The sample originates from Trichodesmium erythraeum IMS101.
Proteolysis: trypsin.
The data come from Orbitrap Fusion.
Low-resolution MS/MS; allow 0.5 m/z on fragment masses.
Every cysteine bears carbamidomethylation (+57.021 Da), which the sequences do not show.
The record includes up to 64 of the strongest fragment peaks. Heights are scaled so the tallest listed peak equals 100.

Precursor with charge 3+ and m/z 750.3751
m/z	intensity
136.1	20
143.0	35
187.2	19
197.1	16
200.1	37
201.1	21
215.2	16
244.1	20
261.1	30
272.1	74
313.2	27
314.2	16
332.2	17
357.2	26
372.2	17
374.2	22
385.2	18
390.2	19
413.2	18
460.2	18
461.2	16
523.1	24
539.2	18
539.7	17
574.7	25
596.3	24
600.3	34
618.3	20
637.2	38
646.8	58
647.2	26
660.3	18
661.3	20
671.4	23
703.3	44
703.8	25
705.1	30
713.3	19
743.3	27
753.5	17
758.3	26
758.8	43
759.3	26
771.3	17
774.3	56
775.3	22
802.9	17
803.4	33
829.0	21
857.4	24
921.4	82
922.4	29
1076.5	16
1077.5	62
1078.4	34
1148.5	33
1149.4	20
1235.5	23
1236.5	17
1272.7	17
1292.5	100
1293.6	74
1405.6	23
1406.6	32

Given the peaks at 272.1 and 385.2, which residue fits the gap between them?
The residue matching the gap of 113.1 is leucine or isoleucine (L/I), residue mass 113.1.

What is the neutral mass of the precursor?
It is 2248.103 Da, since (m/z − 1.00728) × 3 gives that value.

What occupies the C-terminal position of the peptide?
That is arginine (R).

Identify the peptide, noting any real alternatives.
AAEIFLAQIGSAGVFHNCSTR
Assignment confidence: 99%

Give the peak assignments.
143.0,b2
244.1,a3
272.1,b3
357.2,a4
385.2,b4
523.1,y4
539.2,y9++
574.7,y10++
618.3,y11++
637.2,y5
646.8,y12++
660.3,y18+++
703.8,y13++
758.3,y14-H2O++
774.3,y6
775.3,y6 13C
803.4,y15++
921.4,y7
922.4,y7 13C
1077.5,y9
1078.4,y9 13C
1148.5,y10
1149.4,y10 13C
1235.5,y11
1236.5,y11 13C
1292.5,y12
1293.6,y12 13C
1405.6,y13